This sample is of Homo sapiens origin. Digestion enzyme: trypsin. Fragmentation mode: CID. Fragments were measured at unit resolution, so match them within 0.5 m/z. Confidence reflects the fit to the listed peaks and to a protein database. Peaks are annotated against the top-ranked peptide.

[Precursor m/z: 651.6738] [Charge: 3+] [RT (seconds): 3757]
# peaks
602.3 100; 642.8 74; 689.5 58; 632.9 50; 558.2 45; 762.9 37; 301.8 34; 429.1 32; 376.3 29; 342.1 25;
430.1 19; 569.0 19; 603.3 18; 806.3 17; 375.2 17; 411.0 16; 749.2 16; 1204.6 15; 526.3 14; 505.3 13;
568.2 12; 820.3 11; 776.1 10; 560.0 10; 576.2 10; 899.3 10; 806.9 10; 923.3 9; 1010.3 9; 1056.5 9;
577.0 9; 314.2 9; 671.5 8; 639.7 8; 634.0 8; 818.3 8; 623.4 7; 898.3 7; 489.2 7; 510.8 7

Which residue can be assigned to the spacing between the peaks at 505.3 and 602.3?
The match is proline (P): gap 97.0, residue mass 97.1.

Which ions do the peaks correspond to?
376.3,y1+ +K(tmt)
505.3,y2+ +E
602.3,y3+ +P
301.8,y3++
375.2,y4++ +F
820.3,y5+ +A
510.8,y7++ +TV
568.2,y8++ +D
632.9,y9++ +E
689.5,y10++ +I
762.9,y11++ +F
806.3,y12++ +S
342.1,b3+ +(ac)-ADL
429.1,b4+ +S
576.2,b5+ +F
818.3,b7+ +IE
1204.6,b11+
314.2,a3+
558.2,b5-H2O+ or b10-H2O++
603.3,y3+ 13C

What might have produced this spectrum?
1) (ac)-ADLSFIEDTVAFPEK(tmt) - 0.99